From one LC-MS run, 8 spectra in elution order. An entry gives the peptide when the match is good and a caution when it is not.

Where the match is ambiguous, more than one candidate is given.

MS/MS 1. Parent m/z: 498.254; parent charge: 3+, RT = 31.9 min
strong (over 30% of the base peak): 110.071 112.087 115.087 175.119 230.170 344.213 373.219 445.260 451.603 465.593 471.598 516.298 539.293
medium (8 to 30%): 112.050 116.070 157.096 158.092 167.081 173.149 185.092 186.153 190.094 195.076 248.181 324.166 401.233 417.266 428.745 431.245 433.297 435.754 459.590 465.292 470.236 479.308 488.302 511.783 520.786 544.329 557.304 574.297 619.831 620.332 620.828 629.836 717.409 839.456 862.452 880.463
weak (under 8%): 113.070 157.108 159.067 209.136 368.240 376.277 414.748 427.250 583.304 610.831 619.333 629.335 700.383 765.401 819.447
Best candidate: [TMT6plex]-NTAPSRPS[Phospho]PTR
Reliability: secure, 99%
Other candidates: none close
Source protein: Nuclear receptor coactivator 5 (NCOA5, Q9HCD5) | Observed mass: 1491.740 Da
Interpreted peaks:
112.087,imm(R-NH3)
157.096,PS-CO internal
157.108,y1-H2O
158.092,y1-NH3
167.081,PS-H2O internal
175.119,y1
185.092,PS internal
230.170,intact tag
344.213,b1
373.219,y3
417.266,a2
427.250,b2-H2O
428.745,b6 2+
445.260,b2
465.593,prec-H3PO4 3+
488.302,a3
511.783,b8-H3PO4 2+
516.298,b3
539.293,y5-H3PO4
610.831,b10-H3PO4 2+
700.383,b5
839.456,b6-NH3

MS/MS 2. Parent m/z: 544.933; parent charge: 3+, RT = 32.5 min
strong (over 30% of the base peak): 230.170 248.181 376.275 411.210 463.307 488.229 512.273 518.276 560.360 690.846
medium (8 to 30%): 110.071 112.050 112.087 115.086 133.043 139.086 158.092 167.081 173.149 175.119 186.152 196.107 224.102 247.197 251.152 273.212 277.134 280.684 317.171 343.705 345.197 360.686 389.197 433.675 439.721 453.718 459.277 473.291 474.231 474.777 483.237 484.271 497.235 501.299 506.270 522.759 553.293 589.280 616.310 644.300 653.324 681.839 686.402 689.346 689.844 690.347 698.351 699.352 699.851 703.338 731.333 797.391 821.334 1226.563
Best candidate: [TMT6plex]-DRC[Carbamidomethyl]STGS[Phospho]PSK[TMT6plex]
Reliability: secure, 99%
Other candidates: none close
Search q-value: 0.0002 | Source protein: Centrosomal protein of 170 kDa (CEP170, Q5SW79) | Observed mass: 1631.777 Da
Interpreted peaks:
112.087,imm(R-NH3)
133.043,imm(C(cam))
230.170,intact tag
251.152,b2 2+
280.684,y3 2+
343.705,y5-H3PO4 2+
345.197,b1
376.275,y1
453.718,b6 2+
463.307,y2
484.271,b2-NH3
488.229,b7-H3PO4 2+
501.299,b2
512.273,prec-H3PO4 3+
560.360,y3
644.300,b3-NH3
686.402,y5-H3PO4
731.333,b4-NH3

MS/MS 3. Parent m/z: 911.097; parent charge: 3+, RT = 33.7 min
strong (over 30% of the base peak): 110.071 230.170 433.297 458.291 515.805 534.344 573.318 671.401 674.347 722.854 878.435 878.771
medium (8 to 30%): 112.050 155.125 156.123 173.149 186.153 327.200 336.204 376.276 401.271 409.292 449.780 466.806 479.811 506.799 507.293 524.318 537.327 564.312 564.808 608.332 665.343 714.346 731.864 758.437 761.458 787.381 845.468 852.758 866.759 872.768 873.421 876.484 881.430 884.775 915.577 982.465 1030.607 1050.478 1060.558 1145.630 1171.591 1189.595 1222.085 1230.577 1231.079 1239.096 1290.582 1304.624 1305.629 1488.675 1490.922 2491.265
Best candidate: [TMT6plex]-GRK[TMT6plex]DDDS[Phospho]DDESQSSHTGK[TMT6plex]
Reliability: secure, 99%
Other candidates: none close
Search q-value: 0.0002 | Source protein: E3 UFM1-protein ligase 1 (UFL1, O94874) | Observed mass: 2730.269 Da
Interpreted peaks:
110.071,imm(H)
230.170,intact tag
327.200,y4-H2O 2+
336.204,y4 2+
376.276,y1
433.297,y2
449.780,b4-NH3 2+
458.291,b4 2+
506.799,b5-H2O 2+
507.293,b5-NH3 2+
515.805,b5 2+
534.344,y3
564.312,b6-H2O 2+
564.808,b6-NH3 2+
573.318,b6 2+
665.343,b8-H3PO4 2+
671.401,y4
722.854,b9-H3PO4 2+
758.437,y5
787.381,b10-H3PO4 2+
845.468,y6
878.435,prec-H3PO4 3+
878.771,prec-H3PO4 3+ isotope
915.577,b4
1030.607,b5
1050.478,b15-H3PO4 2+
1060.558,y8
1145.630,b6
1171.591,y9-H2O
1189.595,y9
1304.624,y10
1305.629,y10 isotope
1488.675,y12-H3PO4

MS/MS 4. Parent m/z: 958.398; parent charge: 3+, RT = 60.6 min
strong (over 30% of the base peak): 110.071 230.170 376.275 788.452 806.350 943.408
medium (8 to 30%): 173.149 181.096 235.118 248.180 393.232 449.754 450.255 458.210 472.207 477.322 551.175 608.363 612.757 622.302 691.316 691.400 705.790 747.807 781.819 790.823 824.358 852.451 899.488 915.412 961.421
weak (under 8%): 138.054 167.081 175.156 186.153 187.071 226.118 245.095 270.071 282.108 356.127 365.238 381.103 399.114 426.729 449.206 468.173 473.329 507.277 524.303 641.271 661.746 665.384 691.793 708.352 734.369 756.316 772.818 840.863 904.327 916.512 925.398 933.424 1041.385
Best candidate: [TMT6plex]-YGGDS[Phospho]DHPS[Phospho]DGETSVQPM[Oxidation]MTK[TMT6plex]
Reliability: probable, 85%
Other candidates: [TMT6plex]-YGGDS[Phospho]DHPSDGETS[Phospho]VQPM[Oxidation]MTK[TMT6plex] - outside chance, 5%
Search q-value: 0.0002 | Source protein: Microprocessor complex subunit DGCR8 (DGCR8, Q8WYQ5) | Observed mass: 2872.172 Da
Interpreted peaks (first sequence):
110.071,imm(H)
187.071,GE internal
226.118,QP internal
230.170,intact tag
235.118,HP internal
245.095,PM[Oxidation] internal
365.238,a1
376.275,y1
393.232,b1
426.729,y5 2+
450.255,b2
472.207,b7-H3PO4 2+
477.322,y2
507.277,b3
608.363,y3
622.302,b4
661.746,b10-H3PO4 2+
691.316,b5-H3PO4
691.400,y4-CH4SO
788.452,y5-CH4SO
806.350,b6-H3PO4
852.451,y5
904.327,b6
916.512,y6-CH4SO
943.408,b7-H3PO4
1041.385,b7

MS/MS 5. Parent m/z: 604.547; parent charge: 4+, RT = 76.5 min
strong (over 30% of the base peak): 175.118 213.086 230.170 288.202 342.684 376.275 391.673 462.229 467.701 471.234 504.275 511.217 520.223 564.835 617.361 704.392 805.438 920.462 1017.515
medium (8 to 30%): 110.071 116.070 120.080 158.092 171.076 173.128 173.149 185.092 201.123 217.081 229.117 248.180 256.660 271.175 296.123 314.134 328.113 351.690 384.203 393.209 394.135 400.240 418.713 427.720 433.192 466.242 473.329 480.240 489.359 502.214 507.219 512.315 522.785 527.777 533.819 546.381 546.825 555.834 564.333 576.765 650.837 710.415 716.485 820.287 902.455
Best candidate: [TMT6plex]-RGS[Phospho]GDTSSLIDPDTSLSELR
Reliability: secure, 98%
Other candidates: none close
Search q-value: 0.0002 | Source protein: Leucine-rich repeat flightless-interacting protein 2 (LRRFIP2, Q9Y608) | Observed mass: 2414.159 Da
Interpreted peaks:
158.092,y1-NH3
175.118,y1
230.170,intact tag
256.660,b3-H3PO4 2+
271.175,y2-NH3
288.202,y2
296.123,PDT-H2O internal
314.134,PDT internal
328.113,DPD internal
342.684,b5-H3PO4 2+
391.673,b5 2+
393.209,b6-H3PO4 2+
433.192,b6-H2O 2+
480.240,b8-H3PO4 2+
504.275,y4
512.315,b3-H3PO4
520.223,b8-H2O 2+
576.765,b9-H2O 2+
617.361,y5
650.837,b11-H3PO4 2+
704.392,y6
805.438,y7
902.455,y8-H2O
920.462,y8
1017.515,y9

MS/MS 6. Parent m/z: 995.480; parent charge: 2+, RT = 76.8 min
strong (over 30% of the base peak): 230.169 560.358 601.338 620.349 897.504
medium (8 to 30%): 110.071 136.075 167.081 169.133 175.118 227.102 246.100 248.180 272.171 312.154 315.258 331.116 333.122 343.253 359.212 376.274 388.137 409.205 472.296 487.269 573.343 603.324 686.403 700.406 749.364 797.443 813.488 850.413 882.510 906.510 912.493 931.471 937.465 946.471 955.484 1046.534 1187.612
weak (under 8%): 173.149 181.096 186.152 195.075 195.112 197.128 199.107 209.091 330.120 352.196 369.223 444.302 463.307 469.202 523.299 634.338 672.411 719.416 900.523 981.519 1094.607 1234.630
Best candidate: [TMT6plex]-IEEVLS[Phospho]PEGS[Phospho]PSK[TMT6plex]
Reliability: secure, 99%
Other candidates: none close
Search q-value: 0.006 | Source protein: Gamma-adducin (ADD3, Q9UEY8) | Observed mass: 1988.945 Da
Interpreted peaks:
230.169,intact tag
315.258,a1
343.253,b1
376.274,y1
444.302,a2
463.307,y2
472.296,b2
560.358,y3
573.343,a3
601.338,b3
672.411,a4
686.403,y5-H3PO4
700.406,b4
813.488,b5
882.510,b6-H3PO4
912.493,y7-H3PO4

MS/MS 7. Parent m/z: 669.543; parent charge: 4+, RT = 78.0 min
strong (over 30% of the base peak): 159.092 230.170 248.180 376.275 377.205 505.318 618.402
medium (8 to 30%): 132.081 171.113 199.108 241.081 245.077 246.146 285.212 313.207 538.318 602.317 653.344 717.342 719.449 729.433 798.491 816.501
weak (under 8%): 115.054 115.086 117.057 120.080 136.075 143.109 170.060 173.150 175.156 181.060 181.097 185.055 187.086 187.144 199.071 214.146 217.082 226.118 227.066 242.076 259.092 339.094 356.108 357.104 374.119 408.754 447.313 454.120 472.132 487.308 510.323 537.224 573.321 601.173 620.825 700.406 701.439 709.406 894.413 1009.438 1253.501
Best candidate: [TMT6plex]-M[Oxidation]PQDGS[Phospho]DDEDEEWPTLEK[TMT6plex]
Reliability: probable, 90%
Other candidates: none close
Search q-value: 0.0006 | Source protein: Bystin (BYSL, Q13895) | Observed mass: 2674.143 Da
Interpreted peaks:
159.092,imm(W)
171.113,PT-CO internal
181.097,PT-H2O internal
199.108,PT internal
217.082,DE-CO internal
226.118,PQ internal
227.066,DE-H2O internal
230.170,intact tag
241.081,EE-H2O internal
245.077,DE internal
259.092,EE internal
356.108,EDE-H2O internal
374.119,EDE internal
376.275,y1
377.205,b1
408.754,y5 2+
487.308,y2-H2O
505.318,y2
538.318,b3-CH4SO
602.317,b3
618.402,y3
653.344,b4-CH4SO
701.439,y4-H2O
717.342,b4
719.449,y4
798.491,y5-H2O
816.501,y5

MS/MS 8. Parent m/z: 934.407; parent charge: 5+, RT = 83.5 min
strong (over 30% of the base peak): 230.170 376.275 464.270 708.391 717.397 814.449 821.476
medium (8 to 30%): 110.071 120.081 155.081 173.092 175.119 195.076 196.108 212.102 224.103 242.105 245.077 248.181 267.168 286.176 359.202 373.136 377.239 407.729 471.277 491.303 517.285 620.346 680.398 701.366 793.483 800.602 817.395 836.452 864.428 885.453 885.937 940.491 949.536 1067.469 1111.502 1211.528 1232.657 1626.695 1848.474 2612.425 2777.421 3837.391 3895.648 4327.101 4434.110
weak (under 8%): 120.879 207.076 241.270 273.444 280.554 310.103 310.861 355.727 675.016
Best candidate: [TMT6plex]-FSPFLQT[Phospho]AEDNTQDEVAGAPADHHGPSDEEQGS[Phospho]PPEDK[TMT6plex]
Reliability: favoured, 75%
Other candidates: [TMT6plex]-FSPFLQTAEDNT[Phospho]QDEVAGAPADHHGPSDEEQGS[Phospho]PPEDK[TMT6plex] - outside chance, 5%; [TMT6plex]-FSPFLQTAEDNTQDEVAGAPADHHGPS[Phospho]DEEQGS[Phospho]PPEDK[TMT6plex] - outside chance, 5%
Source protein: Ras-responsive element-binding protein 1 (RREB1, Q92766) | Observed mass: 4666.999 Da
Interpreted peaks (first sequence):
110.071,imm(H)
120.081,imm(F)
155.081,GP internal
230.170,intact tag
245.077,ED internal
359.202,y4 2+
373.136,QDE internal
376.275,y1
377.239,b1
407.729,y5 2+
464.270,b2
491.303,y2
620.346,y3
680.398,a4
708.391,b4
717.397,y4
793.483,a5
814.449,y5
821.476,b5
940.491,y7-H3PO4
949.536,b6
1232.657,b9-H3PO4

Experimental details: Origin (species): Homo sapiens. Sample details: strain: HuCCT1; material: biliary tract cancer cells; extract: IMAC phosphopeptide enrichment. Digestion was done with trypsin. MS instrument: Q Exactive.